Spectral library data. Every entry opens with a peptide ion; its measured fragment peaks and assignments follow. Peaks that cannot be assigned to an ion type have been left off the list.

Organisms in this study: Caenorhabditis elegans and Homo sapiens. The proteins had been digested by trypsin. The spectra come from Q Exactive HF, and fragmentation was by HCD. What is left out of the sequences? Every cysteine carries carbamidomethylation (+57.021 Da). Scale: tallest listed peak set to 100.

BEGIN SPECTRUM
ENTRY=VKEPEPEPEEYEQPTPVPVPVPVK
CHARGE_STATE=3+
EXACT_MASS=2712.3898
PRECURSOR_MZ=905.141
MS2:
197.1286  49 int(PV) / 199.1079  31 int(PT) / 209.0915  6 int(EP-18) / 226.1193  6 int(QP) / 227.1027  40 int(EP) /
228.1703  13 b2 / 240.0966  6 int(EQ-18) / 258.1080  6 int(EQ) / 265.1181  7 int(EY-28) / 293.1119  11 int(EY) /
294.1804  12 int(PVP) / 338.1357  6 int(EPE-18) / 343.2342  67 y3 / 356.1442  26 int(EPE) / 357.2142  13 b3 /
368.2428  15 y7^2 / 393.2491  30 int(PVPV) / 395.2290  11 int(PTPV) / 453.1962  14 int(EPEP) / 466.3032  7 y9^2 /
484.2375  8 int(KEPE) / 519.2075  12 int(PEEY) / 539.3562  73 y5 / 582.2401  14 int(PEPEE) / 583.3145  16 b5 /
589.3682  11 int(PVPVPV) / 620.3813  5 y12-18^2 / 648.2554  11 int(PEEYE) / 728.8297  7 b12^2 / 735.4763  100 y7 /
792.8602  7 b13^2 / 809.4030  17 b7 / 834.5380  8 y8 / 931.5987  82 y9 / 1032.6390  8 y10 /
1111.6783  10 y11-18 / 1129.7009  74 y11 / 1164.5438  16 b10 / 1240.7417  7 y12-17 / 1456.6456  15 b12 /
1567.6869  6 b13-17 / 1584.7205  22 b13
END SPECTRUM
Est. probability: 99%

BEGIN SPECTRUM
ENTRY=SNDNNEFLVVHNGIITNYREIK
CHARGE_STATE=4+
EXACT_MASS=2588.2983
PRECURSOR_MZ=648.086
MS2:
184.0717  14 b2-18 / 185.0559  38 b2-17 / 185.1651  55 int(LV-28) / 187.1438  12 int(IT-28) / 199.1805  17 int(II-28) /
202.0825  54 b2 / 213.1599  28 int(LV) / 215.1389  21 int(IT) / 227.1741  17 int(II) / 229.0930  13 int(NN) /
230.0771  31 int(ND) / 233.1651  59 int(FL-28) / 237.1355  29 int(VH) / 244.0925  22 int(NE) / 249.1226  16 int(EF-28) /
252.1098  25 int(HN) / 260.1968  51 y2 / 261.1591  31 int(FL) / 277.1172  12 int(EF) / 285.1562  15 int(NGI) /
299.0977  13 b3-18 / 300.0821  16 b3-17 / 317.1095  19 b3 / 336.2018  15 int(VVH) / 344.1192  11 int(NDN) /
391.1613  13 int(NEF) / 462.2525  14 y7^2 / 473.1599  10 int(DNNE) / 486.6008  30 y12^3 / 518.7919  15 y8^2 /
519.6219  15 y13^3 / 519.9561  17 y13^3 M+1 / 545.3388  13 y4 / 552.6440  17 y14^3 / 563.2560  11 int(NYRE) /
590.3394  16 y15^3 / 603.8448  14 y10^2 / 639.3550  11 y16^3 / 660.8655  29 y11^2 / 708.4006  17 y5 /
720.3868  14 y18^3 / 720.8884  22 y12-17^2 / 729.3973  100 y12^2 / 770.4159  15 y13-17^2 / 778.9336  50 y13^2 /
822.4487  31 y6 / 828.4680  57 y14^2 / 885.0095  41 y15^2 / 923.4948  76 y7 / 958.5466  33 y16^2 /
1036.5818  58 y8 / 1206.6930  39 y10 / 1320.7245  41 y11 / 1457.7739  18 y12
END SPECTRUM
Est. probability: 99%